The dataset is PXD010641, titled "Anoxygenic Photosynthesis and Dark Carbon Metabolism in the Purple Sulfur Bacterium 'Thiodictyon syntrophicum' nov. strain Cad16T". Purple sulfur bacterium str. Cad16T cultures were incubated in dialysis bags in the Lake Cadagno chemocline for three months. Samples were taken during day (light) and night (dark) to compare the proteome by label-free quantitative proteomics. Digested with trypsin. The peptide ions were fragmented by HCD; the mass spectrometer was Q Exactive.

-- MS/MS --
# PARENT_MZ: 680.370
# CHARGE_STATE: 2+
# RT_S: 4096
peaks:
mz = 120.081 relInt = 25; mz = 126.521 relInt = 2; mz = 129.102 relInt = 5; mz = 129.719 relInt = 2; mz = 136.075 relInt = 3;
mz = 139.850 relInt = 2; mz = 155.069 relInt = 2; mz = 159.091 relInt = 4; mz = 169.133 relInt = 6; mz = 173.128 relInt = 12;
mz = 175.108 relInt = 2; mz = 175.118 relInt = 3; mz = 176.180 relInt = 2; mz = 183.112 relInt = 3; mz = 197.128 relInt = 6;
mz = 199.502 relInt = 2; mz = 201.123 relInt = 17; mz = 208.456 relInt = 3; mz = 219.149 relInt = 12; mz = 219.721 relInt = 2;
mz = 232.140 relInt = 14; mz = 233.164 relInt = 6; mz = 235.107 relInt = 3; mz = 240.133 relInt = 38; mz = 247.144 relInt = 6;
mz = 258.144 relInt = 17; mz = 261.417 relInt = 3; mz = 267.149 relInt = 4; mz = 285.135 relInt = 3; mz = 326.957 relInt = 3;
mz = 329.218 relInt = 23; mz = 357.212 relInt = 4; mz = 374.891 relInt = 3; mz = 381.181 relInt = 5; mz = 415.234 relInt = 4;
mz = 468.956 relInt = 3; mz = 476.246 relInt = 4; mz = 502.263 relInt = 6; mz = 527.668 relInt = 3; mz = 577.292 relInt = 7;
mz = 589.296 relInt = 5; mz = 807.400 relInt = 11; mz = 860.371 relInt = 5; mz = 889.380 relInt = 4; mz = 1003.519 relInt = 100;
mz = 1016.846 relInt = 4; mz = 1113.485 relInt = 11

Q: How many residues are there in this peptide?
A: Residue count: 13.

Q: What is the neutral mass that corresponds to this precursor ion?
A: By the relation M = (m/z − 1.00728) × 2, M is 1358.725 Da.

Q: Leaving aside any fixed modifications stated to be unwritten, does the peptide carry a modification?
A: No, none.

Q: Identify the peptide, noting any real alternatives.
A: VTGVPVAFIEDGR - high, 99%

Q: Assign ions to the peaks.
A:
120.081 → immonium F
169.133 → int VP-CO
173.128 → a2
175.118 → y1
183.112 → b2-H2O
197.128 → int VP
201.123 → b2
232.140 → y2
240.133 → b3-H2O
258.144 → b3
329.218 → a4
357.212 → b4
415.234 → int PVAF
502.263 → y9^2
589.296 → y5
807.400 → y7
1003.519 → y9

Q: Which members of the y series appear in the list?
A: y1, y2, y5, y7 and y9.